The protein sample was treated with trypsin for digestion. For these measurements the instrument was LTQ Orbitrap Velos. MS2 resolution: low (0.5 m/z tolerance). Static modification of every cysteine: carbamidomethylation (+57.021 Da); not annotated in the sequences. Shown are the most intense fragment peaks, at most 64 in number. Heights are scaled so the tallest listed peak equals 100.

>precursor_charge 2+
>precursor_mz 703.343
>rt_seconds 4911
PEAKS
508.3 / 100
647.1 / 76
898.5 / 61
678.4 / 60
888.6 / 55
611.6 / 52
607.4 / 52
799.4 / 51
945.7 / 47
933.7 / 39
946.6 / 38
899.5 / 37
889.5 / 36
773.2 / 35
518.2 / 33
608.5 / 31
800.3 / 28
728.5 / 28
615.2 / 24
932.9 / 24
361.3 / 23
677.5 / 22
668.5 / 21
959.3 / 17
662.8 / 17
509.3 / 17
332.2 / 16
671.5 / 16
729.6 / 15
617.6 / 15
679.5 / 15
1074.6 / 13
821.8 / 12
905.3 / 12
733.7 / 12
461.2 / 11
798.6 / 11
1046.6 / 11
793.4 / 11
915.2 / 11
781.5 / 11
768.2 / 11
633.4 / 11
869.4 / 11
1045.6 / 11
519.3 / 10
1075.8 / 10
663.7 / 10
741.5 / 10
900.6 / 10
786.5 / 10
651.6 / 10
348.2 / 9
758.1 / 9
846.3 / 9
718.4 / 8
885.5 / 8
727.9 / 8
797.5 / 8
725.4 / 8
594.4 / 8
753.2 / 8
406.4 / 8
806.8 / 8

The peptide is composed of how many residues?
It contains 13 residues.

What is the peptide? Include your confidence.
  (+42.01)-AAM(+15.99)EGPLAVFGER | very high, 99%

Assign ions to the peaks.
332.2 (b3) | 361.3 (y3) | 461.2 (b4) | 508.3 (y4) | 509.3 (y4 13C) | 518.2 (b5) | 519.3 (b5 13C) | 607.4 (y5) | 611.6 (y11^2) | 615.2 (b6) | 647.1 (y12^2) | 678.4 (y6) | 679.5 (y6 13C) | 728.5 (b7) | 729.6 (b7 13C) | 781.5 (b8-18) | 799.4 (b8) | 800.3 (b8 13C) | 888.6 (y8) | 889.5 (y8 13C) | 898.5 (b9) | 899.5 (b9 13C) | 945.7 (y9) | 1045.6 (b10) | 1074.6 (y10) | 1075.8 (y10 13C)

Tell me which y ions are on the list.
y3, y4, y5, y6, y8, y9, y10, y11 and y12.

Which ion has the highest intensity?
The m/z 508.3 peak is y4, meaning the last 4 residues (FGER), charge 1+.

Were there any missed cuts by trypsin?
None.